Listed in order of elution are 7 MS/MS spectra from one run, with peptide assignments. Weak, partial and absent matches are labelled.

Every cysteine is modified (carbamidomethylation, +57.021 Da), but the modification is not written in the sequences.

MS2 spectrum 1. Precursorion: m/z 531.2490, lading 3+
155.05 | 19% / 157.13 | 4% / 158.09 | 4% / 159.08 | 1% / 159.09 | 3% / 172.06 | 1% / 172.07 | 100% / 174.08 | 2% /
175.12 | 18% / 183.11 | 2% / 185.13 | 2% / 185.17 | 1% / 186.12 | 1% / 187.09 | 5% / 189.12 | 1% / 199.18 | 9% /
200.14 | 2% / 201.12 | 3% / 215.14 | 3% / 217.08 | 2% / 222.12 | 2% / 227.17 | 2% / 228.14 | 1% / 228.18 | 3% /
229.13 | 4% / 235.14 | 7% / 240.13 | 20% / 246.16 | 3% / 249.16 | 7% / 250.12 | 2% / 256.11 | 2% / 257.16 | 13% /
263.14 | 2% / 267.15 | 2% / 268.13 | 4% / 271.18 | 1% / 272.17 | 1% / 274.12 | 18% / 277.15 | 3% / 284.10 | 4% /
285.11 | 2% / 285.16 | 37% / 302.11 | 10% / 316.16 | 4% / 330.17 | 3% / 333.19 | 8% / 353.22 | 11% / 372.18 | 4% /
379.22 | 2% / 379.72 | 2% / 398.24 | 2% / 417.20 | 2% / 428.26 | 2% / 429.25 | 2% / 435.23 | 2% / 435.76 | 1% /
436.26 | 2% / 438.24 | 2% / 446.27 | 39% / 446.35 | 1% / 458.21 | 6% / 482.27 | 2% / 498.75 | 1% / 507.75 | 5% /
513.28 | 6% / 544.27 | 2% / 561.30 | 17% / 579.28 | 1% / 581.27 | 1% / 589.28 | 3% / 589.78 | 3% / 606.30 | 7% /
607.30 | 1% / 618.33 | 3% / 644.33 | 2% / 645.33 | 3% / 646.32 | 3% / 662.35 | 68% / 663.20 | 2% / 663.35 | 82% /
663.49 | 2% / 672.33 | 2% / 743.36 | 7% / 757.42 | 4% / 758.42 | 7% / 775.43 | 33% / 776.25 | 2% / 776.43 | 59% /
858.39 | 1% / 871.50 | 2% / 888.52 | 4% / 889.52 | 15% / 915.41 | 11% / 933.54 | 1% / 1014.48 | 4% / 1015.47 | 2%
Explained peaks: y(1)-NH3 = 158.09, imm W = 159.09, y(1) = 175.12, y(2)-NH3 = 271.18, a(2) = 274.12, b(2)-H2O = 284.10, b(2) = 302.11, y(6)^2 = 372.18, y(4)-H2O = 428.26, y(4)-NH3 = 429.25, y(4) = 446.27, y(8)^2 = 458.21, y(9)^2 = 507.75, y(10)^2 = 589.28, y(10)^2 isotope = 589.78, y(5) = 606.30, y(6) = 743.36, y(7) = 858.39, y(8) = 915.41, y(9) = 1014.48
Match: DWLYVGDHCSAIR - 99%
Probably mixed in: GNLLTDLSAR (2+), giving b(2) = 172.07, y(2) = 246.16, b(3) = 285.16, y(3) = 333.19, b(4) = 398.24, y(5) = 561.30, y(6) = 662.35, y(7) = 775.43, y(8) = 888.52

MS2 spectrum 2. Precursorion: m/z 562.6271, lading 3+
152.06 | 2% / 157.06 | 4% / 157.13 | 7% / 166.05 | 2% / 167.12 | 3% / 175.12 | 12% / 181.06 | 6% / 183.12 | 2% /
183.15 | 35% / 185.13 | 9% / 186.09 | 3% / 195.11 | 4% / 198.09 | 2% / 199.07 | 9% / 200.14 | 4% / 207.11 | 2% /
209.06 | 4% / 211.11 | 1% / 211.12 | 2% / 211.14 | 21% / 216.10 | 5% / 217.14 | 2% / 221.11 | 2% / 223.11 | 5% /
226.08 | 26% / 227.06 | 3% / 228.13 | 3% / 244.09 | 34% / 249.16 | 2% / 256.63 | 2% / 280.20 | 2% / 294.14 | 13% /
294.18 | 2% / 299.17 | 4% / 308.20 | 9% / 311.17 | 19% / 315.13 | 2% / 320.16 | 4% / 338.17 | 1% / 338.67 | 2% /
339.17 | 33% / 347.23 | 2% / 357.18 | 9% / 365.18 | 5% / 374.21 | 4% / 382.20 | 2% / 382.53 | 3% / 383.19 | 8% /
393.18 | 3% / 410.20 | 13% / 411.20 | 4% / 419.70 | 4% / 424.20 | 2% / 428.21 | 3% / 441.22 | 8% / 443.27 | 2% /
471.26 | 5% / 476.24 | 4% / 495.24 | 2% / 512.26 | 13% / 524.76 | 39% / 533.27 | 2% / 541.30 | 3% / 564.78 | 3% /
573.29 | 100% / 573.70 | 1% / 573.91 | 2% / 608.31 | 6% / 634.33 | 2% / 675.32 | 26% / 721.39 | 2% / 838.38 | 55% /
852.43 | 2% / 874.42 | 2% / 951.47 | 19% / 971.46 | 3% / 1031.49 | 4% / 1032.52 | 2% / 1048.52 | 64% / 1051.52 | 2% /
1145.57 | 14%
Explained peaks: internal LA-CO = 157.13, internal PP-CO = 167.12, y(1) = 175.12, internal LP-CO = 183.15, internal LA = 185.13, internal PP = 195.11, internal NL-CO = 200.14, internal LP = 211.14, a(2) = 216.10, y(3)^2 = 221.11, b(2)-H2O = 226.08, b(2)-NH3 = 227.06, internal NL = 228.13, b(2) = 244.09, y(4)^2 = 256.63, internal NLA = 299.17, internal LPP = 308.20, y(5)^2 = 338.17, b(3)-H2O = 339.17, b(3) = 357.18, internal PIY = 374.21, b(4)-H2O = 410.20, y(6)^2 = 419.70, y(3)-NH3 = 424.20, b(4) = 428.21, y(3) = 441.22, internal PPIY = 471.26, y(7)^2 = 476.24, y(4) = 512.26, y(8)^2 = 524.76, b(5) = 541.30, y(9)-NH3^2 = 564.78, y(9)^2 = 573.29, internal PIYYA = 608.31, y(5) = 675.32, y(6) = 838.38, y(7) = 951.47, y(8)-NH3 = 1031.49, y(8) = 1048.52, y(9) = 1145.57
Match: ENLALPPIYYAHER - 99%

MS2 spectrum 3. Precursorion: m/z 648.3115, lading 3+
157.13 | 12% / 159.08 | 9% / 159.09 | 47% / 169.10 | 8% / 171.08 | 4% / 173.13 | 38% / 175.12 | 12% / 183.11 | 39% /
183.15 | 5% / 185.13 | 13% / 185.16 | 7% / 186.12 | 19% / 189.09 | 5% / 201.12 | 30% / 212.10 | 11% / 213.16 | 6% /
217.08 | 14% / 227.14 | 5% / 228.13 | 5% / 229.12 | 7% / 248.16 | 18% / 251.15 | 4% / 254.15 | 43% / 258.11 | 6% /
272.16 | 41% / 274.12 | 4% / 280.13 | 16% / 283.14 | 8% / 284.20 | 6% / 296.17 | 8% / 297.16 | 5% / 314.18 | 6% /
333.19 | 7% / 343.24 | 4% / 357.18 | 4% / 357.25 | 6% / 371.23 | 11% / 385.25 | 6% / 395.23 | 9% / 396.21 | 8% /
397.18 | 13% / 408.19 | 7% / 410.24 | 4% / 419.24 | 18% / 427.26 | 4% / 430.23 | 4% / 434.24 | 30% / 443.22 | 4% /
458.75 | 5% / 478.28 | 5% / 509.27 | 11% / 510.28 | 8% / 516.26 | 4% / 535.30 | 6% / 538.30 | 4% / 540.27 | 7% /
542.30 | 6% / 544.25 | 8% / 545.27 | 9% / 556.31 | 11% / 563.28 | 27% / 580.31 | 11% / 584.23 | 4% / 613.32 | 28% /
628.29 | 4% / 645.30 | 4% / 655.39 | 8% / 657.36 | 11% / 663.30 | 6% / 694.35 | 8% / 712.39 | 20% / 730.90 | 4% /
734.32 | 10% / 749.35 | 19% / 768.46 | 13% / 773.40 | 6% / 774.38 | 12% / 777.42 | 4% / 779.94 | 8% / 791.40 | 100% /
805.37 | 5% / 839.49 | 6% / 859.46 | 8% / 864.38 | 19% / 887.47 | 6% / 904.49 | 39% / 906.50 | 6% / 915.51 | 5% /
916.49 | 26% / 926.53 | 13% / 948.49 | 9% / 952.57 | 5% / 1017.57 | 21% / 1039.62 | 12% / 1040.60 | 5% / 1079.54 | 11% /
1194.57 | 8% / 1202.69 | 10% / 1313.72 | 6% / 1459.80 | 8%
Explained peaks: imm W = 159.09, y(1) = 175.12, b(3) = 228.13, y(3) = 333.19, y(4) = 434.24, b(5) = 478.28, b(6) = 535.30, b(11)^2 = 540.27, y(5)-H2O = 545.27, y(5) = 563.28, y(6) = 749.35, b(8) = 777.42, y(7) = 864.38, b(10) = 948.49, b(11) = 1079.54, b(12) = 1194.57
Match: GGLLHGIENGMDWETTGR - 90%

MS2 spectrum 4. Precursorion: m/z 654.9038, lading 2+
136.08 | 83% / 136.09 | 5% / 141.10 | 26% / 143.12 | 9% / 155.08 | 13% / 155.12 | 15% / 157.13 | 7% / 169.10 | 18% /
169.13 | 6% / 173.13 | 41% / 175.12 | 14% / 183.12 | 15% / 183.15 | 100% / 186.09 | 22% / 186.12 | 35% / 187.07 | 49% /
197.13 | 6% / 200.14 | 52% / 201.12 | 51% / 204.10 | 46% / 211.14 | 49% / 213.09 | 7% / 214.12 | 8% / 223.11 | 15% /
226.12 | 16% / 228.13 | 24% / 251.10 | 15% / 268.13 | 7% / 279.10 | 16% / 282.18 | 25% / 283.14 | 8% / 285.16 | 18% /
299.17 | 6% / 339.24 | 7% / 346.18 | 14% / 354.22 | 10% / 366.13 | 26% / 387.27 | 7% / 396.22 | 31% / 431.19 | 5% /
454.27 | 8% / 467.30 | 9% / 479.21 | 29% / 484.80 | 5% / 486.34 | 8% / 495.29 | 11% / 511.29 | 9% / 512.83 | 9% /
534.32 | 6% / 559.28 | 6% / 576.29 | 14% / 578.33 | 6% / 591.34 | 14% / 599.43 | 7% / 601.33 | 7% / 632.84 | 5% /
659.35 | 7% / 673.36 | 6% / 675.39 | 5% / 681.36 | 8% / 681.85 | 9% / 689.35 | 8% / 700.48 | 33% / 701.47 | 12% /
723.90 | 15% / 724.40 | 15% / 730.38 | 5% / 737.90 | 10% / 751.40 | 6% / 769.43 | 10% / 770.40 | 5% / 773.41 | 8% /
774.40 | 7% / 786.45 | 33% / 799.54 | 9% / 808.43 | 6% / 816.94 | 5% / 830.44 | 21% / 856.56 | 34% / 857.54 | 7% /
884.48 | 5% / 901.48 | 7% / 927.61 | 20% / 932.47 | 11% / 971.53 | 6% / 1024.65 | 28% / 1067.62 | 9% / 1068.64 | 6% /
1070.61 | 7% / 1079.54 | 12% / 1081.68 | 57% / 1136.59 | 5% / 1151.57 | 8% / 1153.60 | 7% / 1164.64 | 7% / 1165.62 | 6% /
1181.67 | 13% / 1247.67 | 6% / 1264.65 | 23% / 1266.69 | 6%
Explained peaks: y(1) = 175.12, a(2) = 200.14, internal GPA = 226.12, b(2) = 228.13, b(3)-NH3 = 268.13, internal GPAG = 283.14, b(3) = 285.16, y(3) = 387.27, y(4) = 486.34, y(10)^2 = 512.83, y(5) = 599.43, y(6) = 700.48, y(7) = 799.54, y(8) = 856.56, y(9) = 927.61, y(10) = 1024.65, y(11) = 1081.68
Match: NIGPAGVTIVIVR - 99%

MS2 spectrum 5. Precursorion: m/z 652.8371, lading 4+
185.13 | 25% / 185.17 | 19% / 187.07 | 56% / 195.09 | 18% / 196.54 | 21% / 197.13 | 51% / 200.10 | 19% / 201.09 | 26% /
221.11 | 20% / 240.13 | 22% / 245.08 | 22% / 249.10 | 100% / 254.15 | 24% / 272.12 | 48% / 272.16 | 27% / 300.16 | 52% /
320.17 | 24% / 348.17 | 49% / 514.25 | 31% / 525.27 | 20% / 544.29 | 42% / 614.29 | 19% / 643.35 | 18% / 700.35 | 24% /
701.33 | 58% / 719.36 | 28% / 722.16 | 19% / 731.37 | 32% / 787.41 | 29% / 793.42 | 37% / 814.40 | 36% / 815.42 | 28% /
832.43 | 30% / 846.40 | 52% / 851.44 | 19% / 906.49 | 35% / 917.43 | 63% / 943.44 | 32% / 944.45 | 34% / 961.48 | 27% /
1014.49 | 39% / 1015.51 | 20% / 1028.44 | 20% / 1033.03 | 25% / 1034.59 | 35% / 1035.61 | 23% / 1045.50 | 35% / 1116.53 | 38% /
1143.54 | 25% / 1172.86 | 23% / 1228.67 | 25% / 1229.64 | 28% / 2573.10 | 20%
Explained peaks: a(2) = 221.11, b(2) = 249.10, internal LGE = 300.16, a(3) = 320.17, b(3) = 348.17, b(5) = 544.29, y(6)-NH3 = 719.36, y(21)^3 = 787.41, y(7) = 793.42, y(15)^2 = 851.44, y(8) = 906.49, y(18)^2 = 1033.03, y(9) = 1034.59, y(11) = 1228.67
Match: [-17.0265]-QHVPVYVTENMVGHKLGEFAITR - 90%

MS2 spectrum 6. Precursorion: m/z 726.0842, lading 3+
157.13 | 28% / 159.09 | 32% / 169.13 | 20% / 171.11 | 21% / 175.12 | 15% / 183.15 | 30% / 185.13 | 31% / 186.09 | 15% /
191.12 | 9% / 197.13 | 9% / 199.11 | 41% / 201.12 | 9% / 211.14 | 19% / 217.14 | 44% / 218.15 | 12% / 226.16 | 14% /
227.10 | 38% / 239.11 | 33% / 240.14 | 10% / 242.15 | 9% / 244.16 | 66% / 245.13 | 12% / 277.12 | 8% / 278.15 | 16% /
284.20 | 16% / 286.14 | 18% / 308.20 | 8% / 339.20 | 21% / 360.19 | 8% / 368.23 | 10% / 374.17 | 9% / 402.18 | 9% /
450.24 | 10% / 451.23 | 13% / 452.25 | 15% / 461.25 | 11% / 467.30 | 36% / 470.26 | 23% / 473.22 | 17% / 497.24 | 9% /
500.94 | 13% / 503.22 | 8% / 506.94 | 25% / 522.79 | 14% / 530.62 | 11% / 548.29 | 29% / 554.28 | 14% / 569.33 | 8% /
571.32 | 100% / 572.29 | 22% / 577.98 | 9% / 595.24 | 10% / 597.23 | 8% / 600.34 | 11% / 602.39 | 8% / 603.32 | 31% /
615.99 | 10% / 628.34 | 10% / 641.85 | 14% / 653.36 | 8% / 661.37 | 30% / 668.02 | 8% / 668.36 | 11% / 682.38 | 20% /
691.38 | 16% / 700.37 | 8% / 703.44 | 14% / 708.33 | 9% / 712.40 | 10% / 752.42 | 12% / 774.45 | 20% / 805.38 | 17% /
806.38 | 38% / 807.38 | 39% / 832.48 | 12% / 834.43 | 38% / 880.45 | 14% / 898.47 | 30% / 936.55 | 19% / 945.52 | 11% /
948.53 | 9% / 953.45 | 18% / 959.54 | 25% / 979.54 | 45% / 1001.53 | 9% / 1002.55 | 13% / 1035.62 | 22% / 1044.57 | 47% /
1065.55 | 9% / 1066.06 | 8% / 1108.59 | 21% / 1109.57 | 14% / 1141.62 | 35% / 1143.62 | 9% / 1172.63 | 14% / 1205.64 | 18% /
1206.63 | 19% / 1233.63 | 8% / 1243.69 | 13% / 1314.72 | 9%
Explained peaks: a(2) = 157.13, b(2) = 185.13, y(2)-H2O = 226.16, internal PAA = 240.14, internal AAV = 242.15, y(2) = 244.16, b(3) = 284.20, internal VAD = 286.14, internal PPI = 308.20, internal PAAV = 339.20, internal KPAA = 368.23, b(5)-H2O = 452.25, b(5) = 470.26, y(10)^2 = 522.79, b(6) = 569.33, y(11)^2 = 571.32, y(6) = 600.34, y(8) = 834.43, b(10) = 936.55, b(11) = 1035.62, y(10) = 1044.57, y(11) = 1141.62
Match: ALVADVKPAAVPPISFGIGEPK - 90%

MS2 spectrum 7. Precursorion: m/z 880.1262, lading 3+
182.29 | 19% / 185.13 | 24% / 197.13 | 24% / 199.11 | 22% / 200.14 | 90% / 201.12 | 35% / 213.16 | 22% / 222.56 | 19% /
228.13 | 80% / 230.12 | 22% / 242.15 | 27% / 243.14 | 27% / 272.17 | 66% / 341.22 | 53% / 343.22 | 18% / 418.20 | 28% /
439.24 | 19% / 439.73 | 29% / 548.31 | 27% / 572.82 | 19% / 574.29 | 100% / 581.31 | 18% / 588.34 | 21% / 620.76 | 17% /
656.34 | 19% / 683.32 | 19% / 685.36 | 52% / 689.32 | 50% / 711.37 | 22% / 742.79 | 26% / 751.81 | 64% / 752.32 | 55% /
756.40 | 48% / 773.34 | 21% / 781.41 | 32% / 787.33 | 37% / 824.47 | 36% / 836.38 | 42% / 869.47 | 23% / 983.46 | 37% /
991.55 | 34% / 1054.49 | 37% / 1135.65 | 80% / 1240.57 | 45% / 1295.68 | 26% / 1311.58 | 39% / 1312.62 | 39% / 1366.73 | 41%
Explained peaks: a(2) = 200.14, b(2) = 228.13, internal GAI = 242.15, b(3) = 341.22, y(4) = 418.20, y(6) = 574.29
Match: NIIVGNTVLYGAIAGEAFFNGVGGER - 60% / other - 40%

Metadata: The specimen is from Cupriavidus metallidurans CH34. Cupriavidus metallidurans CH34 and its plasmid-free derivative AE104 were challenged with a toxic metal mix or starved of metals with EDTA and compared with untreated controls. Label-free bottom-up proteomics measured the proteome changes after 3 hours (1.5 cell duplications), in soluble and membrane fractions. Sample details: medium: Tris-buffered mineral salt medium with sodium gluconate. Peptides were generated by digestion with trypsin. Measured on Orbitrap Exploris 480 (HCD).